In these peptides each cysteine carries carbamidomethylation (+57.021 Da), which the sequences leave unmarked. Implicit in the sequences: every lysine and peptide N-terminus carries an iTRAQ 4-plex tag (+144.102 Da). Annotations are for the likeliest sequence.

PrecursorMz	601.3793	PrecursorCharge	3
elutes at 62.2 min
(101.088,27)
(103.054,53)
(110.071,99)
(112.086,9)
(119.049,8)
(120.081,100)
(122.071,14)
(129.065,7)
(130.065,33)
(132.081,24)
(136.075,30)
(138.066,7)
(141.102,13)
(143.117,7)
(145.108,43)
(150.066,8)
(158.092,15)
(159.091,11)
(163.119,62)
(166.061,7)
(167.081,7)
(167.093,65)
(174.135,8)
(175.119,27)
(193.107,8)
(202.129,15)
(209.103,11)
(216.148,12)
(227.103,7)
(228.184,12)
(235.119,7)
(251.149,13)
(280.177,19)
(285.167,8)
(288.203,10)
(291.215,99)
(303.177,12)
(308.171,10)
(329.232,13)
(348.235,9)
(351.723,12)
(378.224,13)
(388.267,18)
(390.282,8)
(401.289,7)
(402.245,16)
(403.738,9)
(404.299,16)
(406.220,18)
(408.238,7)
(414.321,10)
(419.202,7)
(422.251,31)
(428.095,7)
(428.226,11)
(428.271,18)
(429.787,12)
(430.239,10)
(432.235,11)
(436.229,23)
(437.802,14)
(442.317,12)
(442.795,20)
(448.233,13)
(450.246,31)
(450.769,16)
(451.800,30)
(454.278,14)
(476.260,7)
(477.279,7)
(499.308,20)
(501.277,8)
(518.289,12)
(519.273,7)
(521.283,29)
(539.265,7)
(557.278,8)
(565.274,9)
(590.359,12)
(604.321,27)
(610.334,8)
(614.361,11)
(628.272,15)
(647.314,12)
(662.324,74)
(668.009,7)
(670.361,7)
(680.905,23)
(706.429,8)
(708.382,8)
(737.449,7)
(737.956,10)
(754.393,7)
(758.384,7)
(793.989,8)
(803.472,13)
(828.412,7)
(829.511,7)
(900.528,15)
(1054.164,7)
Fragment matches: 175.12 is y1; 288.20 is y2; 401.29 is y3; 706.43 is y6; 803.47 is y7; 402.25 is y7++; 900.53 is y8; 450.77 is y8++; 680.91 is y11++; 454.28 is y11+++; 737.45 is y12++; 793.99 is y13++; 216.15 is b1; 329.23 is b2; 442.32 is b3; 451.80 is b6++; 158.09 is y1-NH3; 442.80 is b6-H2O++; 414.32 is a3; 112.09 is imm(R-NH3); 120.08 is imm(F); 145.11 is whole tag; 737.96 is y12++ isotope
Peptide: AILSTKPPGTFLLR
ID confidence: almost certain, 99%
Could also be: none close
Mods: only the fixed ones; Theoretical neutral mass: 1801.1069 Da; Precursor mass error: +5.1 ppm; Matched intensity: 25%; Bond coverage: 9 of 13; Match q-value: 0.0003; Protein's organism: Homo sapiens; Observed mass: 1801.116 Da

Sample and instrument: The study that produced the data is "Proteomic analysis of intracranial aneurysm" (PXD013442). The specimen is from Homo sapiens. Recorded for this sample: material: brain vessel tissue; groups in itraq mix: control and three intracranial aneurysm subgroups (pooled). For digestion, trypsin was used. The spectra come from LTQ Orbitrap, and fragmentation was by HCD.